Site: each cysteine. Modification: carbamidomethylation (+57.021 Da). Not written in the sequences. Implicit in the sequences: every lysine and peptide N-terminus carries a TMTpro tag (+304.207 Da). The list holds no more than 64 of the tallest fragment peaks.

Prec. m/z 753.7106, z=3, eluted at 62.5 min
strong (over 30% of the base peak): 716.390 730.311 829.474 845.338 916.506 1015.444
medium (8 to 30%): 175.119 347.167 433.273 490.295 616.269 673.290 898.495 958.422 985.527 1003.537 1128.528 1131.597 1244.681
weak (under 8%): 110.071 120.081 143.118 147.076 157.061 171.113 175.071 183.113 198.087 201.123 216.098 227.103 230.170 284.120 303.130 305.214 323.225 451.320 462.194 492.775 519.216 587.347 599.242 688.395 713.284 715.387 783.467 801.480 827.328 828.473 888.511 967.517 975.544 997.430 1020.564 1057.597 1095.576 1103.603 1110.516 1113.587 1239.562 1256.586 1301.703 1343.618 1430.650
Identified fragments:
internal LG-28	143.12
internal SS-28	147.08
internal SS-18	157.06
internal LG	171.11
internal SS	175.07
y1	175.12
internal LS-18	183.11
internal SQ-18	198.09
internal LS	201.12
internal SQ	216.10
internal PE	227.10
internal SSQ	303.13
tag ion	305.21
y3	347.17
b1	433.27
y4	462.19
b2	490.30
y5	519.22
b3	587.35
y6-17	599.24
y6	616.27
y7	673.29
a4	688.40
y8-17	713.28
b4	716.39
y8	730.31
a5	801.48
y9-18	827.33
b5	829.47
y9	845.34
a6	888.51
b6-18	898.50
b6	916.51
y10	958.42
a7	975.54
b7-18	985.53
y11-18	997.43
b7	1003.54
y11	1015.44
a8	1103.60
y12-18	1110.52
b8-18	1113.59
y12	1128.53
b8	1131.60
y13-17	1239.56
b9	1244.68
y13	1256.59
b10	1301.70
y14	1343.62
y15	1430.65
Peptide: QGPELSSQLGLDGGPGDGDR
Estimated probability: 0.99
Competing matches: nothing close
Mods: only the fixed ones
Share of listed intensity explained: 94%
Bonds covered: 18 of 19
Precursor neutral mass: 2258.110 Da
Stretches of unproven order: G18-D19

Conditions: Sample organism: Rattus norvegicus. The sample: material: hippocampus; time: young adult (8 weeks old at start); tmt mix: ethanol gavage and water gavage rats; fraction: 14. For digestion, trypsin was used. Acquisition was done on Q Exactive HF.